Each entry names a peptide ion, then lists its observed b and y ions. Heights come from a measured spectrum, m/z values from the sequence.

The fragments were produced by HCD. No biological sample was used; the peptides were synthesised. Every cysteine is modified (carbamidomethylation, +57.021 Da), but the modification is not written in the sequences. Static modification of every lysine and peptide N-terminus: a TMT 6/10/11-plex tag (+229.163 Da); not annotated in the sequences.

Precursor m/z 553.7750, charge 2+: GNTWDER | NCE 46
<pre>
(175.119,63) <y1>;
(287.192,10) <b1>;
(304.162,100) <y2>;
(401.235,20) <b2>;
(419.188,1) <y3>;
(502.282,24) <b3>;
(605.268,1) <y4>;
(688.362,3) <b4>;
(803.389,13) <b5>
</pre>

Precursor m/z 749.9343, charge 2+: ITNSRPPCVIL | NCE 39
<pre>
(132.102,2) <y1>;
(245.186,14) <y2>;
(343.254,69) <b1>;
(344.254,7) <y3>;
(401.243,14) <b5++>;
(444.302,23) <b2>;
(449.769,4) <b6++>;
(498.295,4) <b7++>;
(558.345,24) <b3>;
(578.311,42) <b8++>;
(578.811,18) <y10++>;
(601.338,7) <y5>;
(627.845,67) <b9++>;
(645.377,18) <b4>;
(684.387,59) <b10++>;
(698.391,100) <y6>;
(801.478,24) <b5>;
(854.492,7) <y7>;
(941.524,10) <y8>;
(1055.567,17) <y9>;
(1155.614,4) <b8>;
(1156.614,81) <y10>;
(1254.683,6) <b9>
</pre>

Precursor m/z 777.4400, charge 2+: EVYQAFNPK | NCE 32
<pre>
(359.213,45) <b1>;
(376.276,12) <y1>;
(458.281,37) <b2>;
(473.328,100) <y2>;
(587.371,22) <y3>;
(598.337,2) <y8++>;
(621.345,27) <b3>;
(734.440,19) <y4>;
(749.403,37) <b4>;
(805.477,21) <y5>;
(820.440,35) <b5>;
(933.536,11) <y6>;
(967.509,24) <b6>;
(1081.552,37) <b7>;
(1096.599,18) <y7>;
(1178.604,2) <b8>;
(1195.667,9) <y8>
</pre>

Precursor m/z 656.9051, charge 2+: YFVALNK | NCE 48
<pre>
(376.276,27) <y1>;
(393.234,100) <b1>;
(490.319,24) <y2>;
(540.302,66) <b2>;
(603.403,11) <y3>;
(639.370,30) <b3>;
(674.440,11) <y4>;
(710.407,20) <b4>;
(773.508,4) <y5>;
(823.492,3) <b5>;
(920.577,3) <y6>
</pre>

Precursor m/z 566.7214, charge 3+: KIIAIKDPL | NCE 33
<pre>
(229.155,43) <y2>;
(294.218,43) <b1++>;
(350.760,71) <b2++>;
(407.302,100) <b3++>;
(442.820,71) <b4++>;
(499.362,29) <b5++>;
(735.505,29) <b7++>;
(885.561,29) <y6>
</pre>

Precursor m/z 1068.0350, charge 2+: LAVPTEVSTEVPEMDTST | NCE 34
<pre>
(207.098,2) <y2>;
(308.145,2) <y3>;
(343.254,7) <b1>;
(414.291,32) <b2>;
(513.360,100) <b3>;
(554.213,5) <y5>;
(683.255,1) <y6>;
(711.460,6) <b5>;
(780.308,61) <y7>;
(840.503,37) <b6>;
(879.376,11) <y8>;
(939.571,30) <b7>;
(1026.603,11) <b8>;
(1127.651,7) <b9>;
(1256.694,64) <b10>;
(1355.762,63) <b11>;
(1581.857,2) <b13>
</pre>

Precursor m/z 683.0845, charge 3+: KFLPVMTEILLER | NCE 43
<pre>
(175.119,55) <y1>;
(294.218,58) <b1++>;
(304.162,5) <y2>;
(367.752,95) <b2++>;
(417.246,8) <y3>;
(424.294,100) <b3++>;
(472.820,19) <b4++>;
(522.354,41) <b5++>;
(530.330,10) <y4>;
(587.428,22) <b1>;
(587.875,15) <b6++>;
(638.399,17) <b7++>;
(643.414,20) <y5>;
(702.920,25) <b8++>;
(734.497,14) <b2>;
(772.456,11) <y6>;
(847.581,14) <b3>;
(873.504,22) <y7>;
(1004.544,25) <y8>;
(1043.702,4) <b5>;
(1103.613,13) <y9>;
(1200.666,45) <y10>;
(1313.750,3) <y11>;
(1460.818,4) <y12>
</pre>

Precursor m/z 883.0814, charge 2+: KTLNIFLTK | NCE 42
<pre>
(376.276,74) <y1>;
(458.305,43) <b4++>;
(477.323,63) <y2>;
(514.847,23) <b5++>;
(587.428,74) <b1>;
(588.381,15) <b6++>;
(590.407,33) <y3>;
(644.923,5) <b7++>;
(688.476,34) <b2>;
(737.476,32) <y4>;
(801.560,19) <b3>;
(850.560,13) <y5>;
(915.603,100) <b4>;
(964.603,13) <y6>;
(1028.687,38) <b5>;
(1077.687,5) <y7>;
(1175.755,33) <b6>;
(1178.735,9) <y8>;
(1288.839,14) <b7>;
(1389.887,4) <b8>
</pre>

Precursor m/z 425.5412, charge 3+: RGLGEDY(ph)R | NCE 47
<pre>
(175.119,46) <y1>;
(193.639,20) <b1++>;
(222.150,7) <b2++>;
(278.692,2) <b3++>;
(307.203,7) <b4++>;
(371.724,14) <b5++>;
(386.271,3) <b1>;
(418.149,100) <y2>;
(429.238,28) <b6++>;
(533.176,21) <y3>;
(613.398,2) <b4>;
(719.240,12) <y5>;
(889.345,4) <y7>
</pre>

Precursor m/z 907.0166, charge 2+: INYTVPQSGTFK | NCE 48
<pre>
(343.254,66) <b1>;
(376.276,33) <y1>;
(457.297,100) <b2>;
(523.344,17) <y2>;
(620.361,51) <b3>;
(624.392,5) <y3>;
(681.413,9) <y4>;
(721.408,31) <b4>;
(768.445,12) <y5>;
(820.477,6) <b5>;
(896.504,3) <y6>;
(993.557,12) <y7>
</pre>

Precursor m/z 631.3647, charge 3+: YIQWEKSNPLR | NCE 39
<pre>
(175.119,100) <y1>;
(288.203,3) <y2>;
(385.256,23) <y3>;
(393.234,54) <b1>;
(472.298,19) <y6++>;
(499.299,7) <y4>;
(506.318,29) <b2>;
(536.819,4) <y7++>;
(586.331,9) <y5>;
(629.859,9) <y8++>;
(634.376,33) <b3>;
(653.882,14) <b6++>;
(693.888,11) <y9++>;
(697.398,12) <b7++>;
(750.430,16) <y10++>;
(754.419,44) <b8++>;
(802.945,4) <b9++>;
(820.456,7) <b4>;
(859.488,13) <b10++>;
(943.589,3) <y6>;
(949.498,6) <b5>;
(1072.631,3) <y7>;
(1258.711,3) <y8>;
(1386.769,2) <y9>
</pre>

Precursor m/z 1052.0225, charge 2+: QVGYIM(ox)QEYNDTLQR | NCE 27
<pre>
(175.119,29) <y1>;
(358.229,86) <b1>;
(457.297,57) <b2>;
(514.319,29) <b3>;
(517.309,100) <y4>;
(677.382,43) <b4>;
(790.466,43) <b5>;
(909.442,29) <y7>
</pre>

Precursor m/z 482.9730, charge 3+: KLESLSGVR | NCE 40
<pre>
(175.119,100) <y1>;
(274.187,2) <y2>;
(294.218,16) <b1++>;
(331.209,4) <y3>;
(350.760,7) <b2++>;
(415.281,35) <b3++>;
(418.241,15) <y4>;
(458.797,43) <b4++>;
(515.339,23) <b5++>;
(531.325,9) <y5>;
(558.855,27) <b6++>;
(587.366,39) <b7++>;
(618.357,25) <y6>;
(747.400,15) <y7>;
(860.484,20) <y8>;
(1173.724,4) <b7>
</pre>

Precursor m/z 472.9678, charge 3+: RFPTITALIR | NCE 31
<pre>
(175.119,81) <y1>;
(193.639,25) <b1++>;
(267.173,13) <b2++>;
(287.190,4) <y5++>;
(288.203,7) <y2>;
(315.700,2) <b3++>;
(366.224,18) <b4++>;
(386.271,6) <b1>;
(401.287,18) <y3>;
(422.766,8) <b5++>;
(442.782,4) <y8++>;
(472.324,37) <y4>;
(508.808,77) <b7++>;
(516.316,34) <y9++>;
(533.340,1) <b2>;
(565.350,100) <b8++>;
(573.372,80) <y5>;
(621.892,27) <b9++>;
(630.393,31) <b3>;
(686.456,29) <y6>;
(731.440,3) <b4>;
(787.504,10) <y7>;
(844.524,2) <b5>;
(884.556,20) <y8>;
(945.572,1) <b6>;
(1016.609,10) <b7>;
(1031.625,4) <y9>;
(1129.693,10) <b8>
</pre>